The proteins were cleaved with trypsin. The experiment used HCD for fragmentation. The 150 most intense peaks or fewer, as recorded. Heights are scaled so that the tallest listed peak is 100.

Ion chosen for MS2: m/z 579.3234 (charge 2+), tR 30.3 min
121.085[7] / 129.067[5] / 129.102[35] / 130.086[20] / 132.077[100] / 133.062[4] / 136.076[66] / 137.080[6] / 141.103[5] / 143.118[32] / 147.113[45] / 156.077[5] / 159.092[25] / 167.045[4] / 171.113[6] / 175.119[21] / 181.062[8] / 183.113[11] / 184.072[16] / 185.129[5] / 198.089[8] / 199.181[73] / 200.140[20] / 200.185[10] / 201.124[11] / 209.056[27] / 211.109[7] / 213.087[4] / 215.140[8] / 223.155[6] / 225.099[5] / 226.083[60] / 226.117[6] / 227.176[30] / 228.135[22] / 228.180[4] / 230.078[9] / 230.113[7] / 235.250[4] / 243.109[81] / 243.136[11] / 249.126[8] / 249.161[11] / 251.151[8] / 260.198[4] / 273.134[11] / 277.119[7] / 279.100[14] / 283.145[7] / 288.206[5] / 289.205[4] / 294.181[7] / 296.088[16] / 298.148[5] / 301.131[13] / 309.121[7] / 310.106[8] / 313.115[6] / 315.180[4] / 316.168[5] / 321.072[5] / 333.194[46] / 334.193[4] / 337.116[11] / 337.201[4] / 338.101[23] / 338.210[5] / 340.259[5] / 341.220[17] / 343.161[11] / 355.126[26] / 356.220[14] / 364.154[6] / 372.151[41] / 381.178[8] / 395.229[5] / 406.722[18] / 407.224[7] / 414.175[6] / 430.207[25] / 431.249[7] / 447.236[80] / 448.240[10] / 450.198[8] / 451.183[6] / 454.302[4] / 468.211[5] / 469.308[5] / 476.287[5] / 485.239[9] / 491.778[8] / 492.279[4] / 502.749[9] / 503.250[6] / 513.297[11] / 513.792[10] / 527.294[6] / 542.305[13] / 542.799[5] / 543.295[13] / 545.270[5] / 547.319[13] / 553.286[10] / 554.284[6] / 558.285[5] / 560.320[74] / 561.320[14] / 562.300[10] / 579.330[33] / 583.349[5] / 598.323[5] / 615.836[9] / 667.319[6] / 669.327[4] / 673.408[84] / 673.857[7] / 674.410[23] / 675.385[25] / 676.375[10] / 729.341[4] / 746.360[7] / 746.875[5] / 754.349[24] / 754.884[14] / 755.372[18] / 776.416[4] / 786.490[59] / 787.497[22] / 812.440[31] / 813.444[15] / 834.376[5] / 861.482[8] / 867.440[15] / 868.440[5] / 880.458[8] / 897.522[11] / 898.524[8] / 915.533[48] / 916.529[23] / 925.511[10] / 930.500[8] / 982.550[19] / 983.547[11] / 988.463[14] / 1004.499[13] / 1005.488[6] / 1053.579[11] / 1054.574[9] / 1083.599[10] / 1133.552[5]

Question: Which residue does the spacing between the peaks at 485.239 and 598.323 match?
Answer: They sit 113.084 apart, and that matches leucine or isoleucine (L/I) (residue mass 113.084).

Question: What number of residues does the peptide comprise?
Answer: Residues: 9.

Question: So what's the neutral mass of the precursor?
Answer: Take the m/z, subtract 1.00728, multiply what remains by 2, and you get 1156.632 Da.

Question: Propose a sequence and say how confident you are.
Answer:
* NQEIIINWK | 99%

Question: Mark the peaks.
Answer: y1-H2O at 129.102; y1-NH3 at 130.086; y1 at 147.113; Imm-W at 159.092; b2-H2O at 225.099; b2-NH3 at 226.083; b2 at 243.109; y2-H2O at 315.180; y2-NH3 at 316.168; y2 at 333.194; y2 isotope at 334.193; internal EII-H2O at 338.210; internal III at 340.259; internal IIN at 341.220; b3-NH3 at 355.126; internal EII at 356.220; b3 at 372.151; y3-NH3 at 430.207; y3 at 447.236; y3 isotope at 448.240; internal IIIN at 454.302; b4-NH3 at 468.211; b4 at 485.239; y8-H2O++ at 513.297; y8-NH3++ at 513.792; y4-NH3 at 543.295; y4 at 560.320; y4 isotope at 561.320; b5 at 598.323; y5 at 673.408; y5 isotope at 674.410; y6 at 786.490; y6 isotope at 787.497; y7-H2O at 897.522; y7-H2O isotope at 898.524; y7 at 915.533; y7 isotope at 916.529

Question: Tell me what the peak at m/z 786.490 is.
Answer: The annotation at m/z 786.490 is y6, which stands for the last 6 residues (IIINWK), charge 1+.